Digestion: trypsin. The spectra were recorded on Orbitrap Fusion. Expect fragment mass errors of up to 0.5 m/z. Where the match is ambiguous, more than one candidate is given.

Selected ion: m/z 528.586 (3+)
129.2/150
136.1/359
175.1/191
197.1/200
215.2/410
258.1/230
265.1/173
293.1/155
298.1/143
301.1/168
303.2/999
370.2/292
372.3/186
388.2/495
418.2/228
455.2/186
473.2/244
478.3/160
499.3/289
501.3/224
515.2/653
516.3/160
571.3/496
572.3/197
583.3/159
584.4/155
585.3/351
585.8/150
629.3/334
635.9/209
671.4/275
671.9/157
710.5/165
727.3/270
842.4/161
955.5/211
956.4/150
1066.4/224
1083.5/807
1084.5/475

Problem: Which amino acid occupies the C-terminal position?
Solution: Arginine, R.

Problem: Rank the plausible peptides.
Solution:
1) ISYHPEIDNPDQR: 0.99

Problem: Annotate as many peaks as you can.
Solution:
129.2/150 [?]
136.1/359 [Imm-Y]
175.1/191 [y1]
197.1/200 [?]
215.2/410 [?]
258.1/230 [y4^2]
265.1/173 [?]
293.1/155 [?]
298.1/143 [?]
301.1/168 [?]
303.2/999 [y2]
370.2/292 [?]
372.3/186 [?]
388.2/495 [?]
418.2/228 [y3]
455.2/186 [?]
473.2/244 [a4]
478.3/160 [b8^2]
499.3/289 [?]
501.3/224 [b4]
515.2/653 [y4]
516.3/160 [y4 13C]
571.3/496 [?]
572.3/197 [?]
583.3/159 [?]
584.4/155 [?]
585.3/351 [?]
585.8/150 [?]
629.3/334 [y5]
635.9/209 [?]
671.4/275 [?]
671.9/157 [?]
710.5/165 [?]
727.3/270 [b6]
842.4/161 [?]
955.5/211 [b8]
956.4/150 [b8 13C]
1066.4/224 [y9-NH3]
1083.5/807 [y9]
1084.5/475 [y9 13C]